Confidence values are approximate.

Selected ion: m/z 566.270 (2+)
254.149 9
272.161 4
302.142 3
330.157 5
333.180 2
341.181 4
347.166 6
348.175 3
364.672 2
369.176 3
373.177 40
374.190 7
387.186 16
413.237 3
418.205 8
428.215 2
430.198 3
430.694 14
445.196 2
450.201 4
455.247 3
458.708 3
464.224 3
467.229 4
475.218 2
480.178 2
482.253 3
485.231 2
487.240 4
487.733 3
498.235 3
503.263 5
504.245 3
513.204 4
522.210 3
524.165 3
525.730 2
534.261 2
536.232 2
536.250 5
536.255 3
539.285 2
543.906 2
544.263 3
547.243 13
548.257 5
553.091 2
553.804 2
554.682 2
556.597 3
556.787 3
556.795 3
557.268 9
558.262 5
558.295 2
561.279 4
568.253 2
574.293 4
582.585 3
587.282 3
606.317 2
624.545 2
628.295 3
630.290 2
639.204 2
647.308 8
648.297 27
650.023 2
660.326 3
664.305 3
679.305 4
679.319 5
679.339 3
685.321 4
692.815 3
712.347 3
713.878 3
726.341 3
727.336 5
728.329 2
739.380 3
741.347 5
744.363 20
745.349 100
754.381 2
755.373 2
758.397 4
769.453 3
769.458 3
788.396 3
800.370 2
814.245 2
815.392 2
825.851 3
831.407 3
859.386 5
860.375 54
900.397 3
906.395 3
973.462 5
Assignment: GTIDPTEAN(+0.98)GR - confident
Mods: deamidation on N9
Formula: C45H74N14O20
Matched intensity: 54%
Bond coverage: 8 of 10
Residues the ladder does not order: G1-T2, G10-R11
Peak annotations:
| m/z | ion |
|---|---|
| 745.349 | y7 |
| 860.375 | y8 |
| 373.177 | y7 2+ |
| 648.297 | y6 |
| 387.186 | b4 |
| 430.694 | y8 2+ |
| 547.243 | y5 |
| 254.149 | b3-H2O |
| 557.268 | parent-H2O 2+ |
| 418.205 | y4 |
| 347.166 | y3 |
| 727.336 | y7-H2O |
| 973.462 | y9 |
| 487.240 | y9 2+ |
| 272.161 | b3 |
| 369.176 | b4-H2O |
| 900.397 | b9 |
| 728.329 | y7-NH3 |
| 630.290 | y6-H2O |

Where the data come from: Organism(s): Phocaeicola dorei CL02T00C15. Recorded for this sample: strain: CL02T00C15; medium: SAB+ broth. Digestion protease: trypsin. The peptides were measured on timsTOF Pro.